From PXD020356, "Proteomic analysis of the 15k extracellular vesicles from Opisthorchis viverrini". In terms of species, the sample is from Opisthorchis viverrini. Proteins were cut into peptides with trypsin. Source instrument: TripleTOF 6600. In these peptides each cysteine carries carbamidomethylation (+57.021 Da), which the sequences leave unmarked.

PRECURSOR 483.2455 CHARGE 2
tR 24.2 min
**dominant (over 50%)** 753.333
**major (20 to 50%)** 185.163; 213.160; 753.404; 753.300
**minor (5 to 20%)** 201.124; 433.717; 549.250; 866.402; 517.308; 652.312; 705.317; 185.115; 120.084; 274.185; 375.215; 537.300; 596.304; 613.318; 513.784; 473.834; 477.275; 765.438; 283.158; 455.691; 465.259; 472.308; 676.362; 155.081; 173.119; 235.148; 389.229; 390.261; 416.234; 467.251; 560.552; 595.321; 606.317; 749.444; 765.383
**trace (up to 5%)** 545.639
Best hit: VLGFCDVR
Assignment confidence: 90%
Modified residues: only the fixed ones
Formula: C42H68N12O12S
Explained intensity: 38%
Bonds covered: 4 of 7
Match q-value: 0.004
Precursor neutral mass: 964.476 Da
Order not shown by the fragments: G3-F4, C5-D6, V7-R8
Ions assigned: 274.185 y2+; 549.250 y4+; 753.333 y6+; 866.402 y7+; 433.717 y7++; 213.160 b2+; 185.163 a2+